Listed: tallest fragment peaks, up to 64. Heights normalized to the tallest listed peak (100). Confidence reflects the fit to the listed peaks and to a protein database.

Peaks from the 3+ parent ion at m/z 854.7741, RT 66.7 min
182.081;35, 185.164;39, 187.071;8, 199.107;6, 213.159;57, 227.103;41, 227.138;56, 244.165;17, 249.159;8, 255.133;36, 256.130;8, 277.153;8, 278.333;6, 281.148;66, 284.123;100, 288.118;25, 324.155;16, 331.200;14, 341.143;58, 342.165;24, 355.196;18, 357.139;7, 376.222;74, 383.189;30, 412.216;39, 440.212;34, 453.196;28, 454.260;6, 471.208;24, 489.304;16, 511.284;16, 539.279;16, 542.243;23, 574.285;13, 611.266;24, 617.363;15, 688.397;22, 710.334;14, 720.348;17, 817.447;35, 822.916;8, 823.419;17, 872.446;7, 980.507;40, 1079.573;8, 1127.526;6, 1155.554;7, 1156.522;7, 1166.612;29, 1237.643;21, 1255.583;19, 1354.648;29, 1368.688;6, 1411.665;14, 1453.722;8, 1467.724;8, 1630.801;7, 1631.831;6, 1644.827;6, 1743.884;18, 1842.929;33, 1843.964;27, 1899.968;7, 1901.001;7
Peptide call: VLYLGAASGTSVSHVSDVVGPEGVVY
Confidence: 90%
Calculated monoisotopic mass: 2561.3013 Da | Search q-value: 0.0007 | Species: Saccharomyces cerevisiae | Specificity: one end was not made by the enzyme | Residues whose order the peaks leave open: V1-L2, G5-A6, S8-D17, P21-V24
Fragment matches: 182.081 = y1; 185.164 = a2; 213.159 = b2; 281.148 = y2; 284.123 = internal GPE; 341.143 = internal GPEG; 376.222 = b3; 383.189 = internal VGPE; 489.304 = b4; 617.363 = b6; 688.397 = b7; 720.348 = y7; 822.916 = b17++; 872.446 = b18++; 1644.827 = b17; 1743.884 = b18; 1899.968 = b20

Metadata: Source organism: Saccharomyces cerevisiae. Sample details: strain: BY4741; material: cells; genotype: NAT3-protein A tagged; treatment: bait Nat3p (NatB); extract: IgG affinity purification of translating ribosomes (sel-TRAP). For digestion, trypsin was used. Which instrument and fragmentation? Q Exactive and HCD.